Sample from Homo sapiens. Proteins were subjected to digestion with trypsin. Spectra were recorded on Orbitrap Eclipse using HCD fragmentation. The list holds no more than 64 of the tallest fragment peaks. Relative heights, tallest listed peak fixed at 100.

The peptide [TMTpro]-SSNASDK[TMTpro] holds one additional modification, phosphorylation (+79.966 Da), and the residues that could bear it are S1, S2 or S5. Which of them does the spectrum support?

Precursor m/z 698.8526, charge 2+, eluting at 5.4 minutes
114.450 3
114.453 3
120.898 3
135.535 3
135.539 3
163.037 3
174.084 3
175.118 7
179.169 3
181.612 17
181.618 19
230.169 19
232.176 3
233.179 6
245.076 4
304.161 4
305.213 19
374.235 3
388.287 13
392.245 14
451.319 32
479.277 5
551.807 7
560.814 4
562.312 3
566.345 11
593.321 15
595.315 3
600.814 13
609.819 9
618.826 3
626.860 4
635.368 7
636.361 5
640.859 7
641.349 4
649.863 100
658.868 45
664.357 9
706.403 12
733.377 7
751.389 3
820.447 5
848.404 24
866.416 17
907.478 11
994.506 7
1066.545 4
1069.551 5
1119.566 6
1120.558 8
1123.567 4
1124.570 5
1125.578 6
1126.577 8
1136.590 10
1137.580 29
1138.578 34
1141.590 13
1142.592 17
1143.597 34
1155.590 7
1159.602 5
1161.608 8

The location is S5: [TMTpro]-SSNAS[Phospho]DK[TMTpro]. b2 at 479.277, b3 at 593.321 and b4 at 664.357 can be explained by S5 but not by S2. Supporting ion data: b1 at 392.245, b3 at 593.321 and b4 at 664.357. Fit: S5, not S1.

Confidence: 99%
Marked peaks:
305.213  cleaved tag
392.245  b1
451.319  y1
479.277  b2
566.345  y2
593.321  b3
635.368  y3-H3PO4
636.361  a4
649.863  prec-H3PO4++
664.357  b4
706.403  y4-H3PO4
733.377  b5-H3PO4
820.447  y5-H3PO4
848.404  b6-H3PO4
907.478  y6-H3PO4